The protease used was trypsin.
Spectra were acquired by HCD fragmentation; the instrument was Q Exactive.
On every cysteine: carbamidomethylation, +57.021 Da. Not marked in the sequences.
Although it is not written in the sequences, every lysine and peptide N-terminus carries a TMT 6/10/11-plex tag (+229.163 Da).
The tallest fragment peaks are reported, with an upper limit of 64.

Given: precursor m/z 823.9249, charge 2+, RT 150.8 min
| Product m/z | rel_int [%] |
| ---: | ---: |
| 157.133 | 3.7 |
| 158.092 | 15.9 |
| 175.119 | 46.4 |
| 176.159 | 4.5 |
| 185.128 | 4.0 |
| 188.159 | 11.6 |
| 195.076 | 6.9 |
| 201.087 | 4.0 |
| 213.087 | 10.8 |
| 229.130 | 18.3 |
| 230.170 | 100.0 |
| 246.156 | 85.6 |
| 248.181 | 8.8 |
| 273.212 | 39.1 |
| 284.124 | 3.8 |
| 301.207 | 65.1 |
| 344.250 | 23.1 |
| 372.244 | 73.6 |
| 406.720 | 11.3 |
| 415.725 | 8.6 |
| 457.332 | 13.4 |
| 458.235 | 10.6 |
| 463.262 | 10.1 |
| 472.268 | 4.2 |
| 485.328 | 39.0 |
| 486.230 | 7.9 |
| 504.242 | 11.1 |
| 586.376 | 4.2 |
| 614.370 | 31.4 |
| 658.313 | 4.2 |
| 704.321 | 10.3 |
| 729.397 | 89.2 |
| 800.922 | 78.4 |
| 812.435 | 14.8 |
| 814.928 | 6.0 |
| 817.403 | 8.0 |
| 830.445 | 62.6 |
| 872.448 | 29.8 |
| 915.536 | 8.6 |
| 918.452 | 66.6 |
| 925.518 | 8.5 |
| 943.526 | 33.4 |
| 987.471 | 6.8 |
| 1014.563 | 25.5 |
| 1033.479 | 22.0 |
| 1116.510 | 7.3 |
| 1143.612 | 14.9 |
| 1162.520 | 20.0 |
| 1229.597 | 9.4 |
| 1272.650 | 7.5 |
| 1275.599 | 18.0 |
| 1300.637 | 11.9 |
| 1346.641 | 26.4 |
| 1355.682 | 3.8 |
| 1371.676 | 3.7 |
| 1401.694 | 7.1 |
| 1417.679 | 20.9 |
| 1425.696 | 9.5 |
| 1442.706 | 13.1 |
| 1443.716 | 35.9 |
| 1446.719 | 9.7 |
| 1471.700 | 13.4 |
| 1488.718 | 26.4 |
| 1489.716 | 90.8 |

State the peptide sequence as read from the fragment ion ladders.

The 2+ precursor ion, m/z 823.9249, has neutral mass 1645.835 Da.

y series, reading in from the C-terminus, initial value water plus a proton (19.018):
y1 175.119: +156.101 = R
y2 246.156: +71.037 = A
y4 504.242: +258.086 = tentatively E + E
y6 704.321: +200.079 = a gap, perhaps A + E
y7 817.403: +113.082 = L/I
y8 918.452: +101.049 = T
y9 1033.479: +115.027 = D
y10 1162.520: +129.041 = E
y11 1275.599: +113.079 = L/I
y12 1346.641: +71.042 = A
Step from the final y ion to the whole peptide (MH+): 300.20 = A with the terminal +229.16

Reading the b ions from the N-terminus, with a proton (1.007) as the start:
b1 301.207: +300.200 = A with the terminal +229.16
b2 372.244: +71.037 = A
b3 485.328: +113.084 = L/I
b4 614.370: +129.042 = E
b5 729.397: +115.027 = D
b6 830.445: +101.048 = T
b7 943.526: +113.081 = L/I
b8 1014.563: +71.037 = A
b9 1143.612: +129.049 = E
b10 1272.650: +129.038 = tentatively E
b11 1401.694: +129.044 = E
Gap from the last b ion to MH+ - H2O: 227.14 = a gap, perhaps A + R, or L/I + N, or Q + V

Sequence with mass gaps: AALEDTLAE[gap 129.038]EAR. Read L as L or I.

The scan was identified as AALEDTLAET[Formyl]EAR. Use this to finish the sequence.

129.038: T[Formyl], 129.043 by calculation
Total: 1645.836 Da calculated, 1645.835 Da from the precursor.

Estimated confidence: 90%
Labelled peaks:
y1: 175.119
y2: 246.156
y4: 504.242
y6: 704.321
y7: 817.403
y8: 918.452
y9: 1033.479
y10: 1162.520
y11: 1275.599
y12: 1346.641
b1: 301.207
b2: 372.244
b3: 485.328
b4: 614.370
b5: 729.397
b6: 830.445
b7: 943.526
b8: 1014.563
b9: 1143.612
b10: 1272.650
b11: 1401.694
y1-NH3: 158.092
y2-NH3: 229.130
y4-H2O: 486.230
b6-H2O: 812.435
b7-H2O: 925.518
a1: 273.212
a2: 344.250
a3: 457.332
a4: 586.376
a7: 915.536
AL-CO internal: 157.133
AL internal: 185.128
AE internal: 201.087
whole tag: 230.170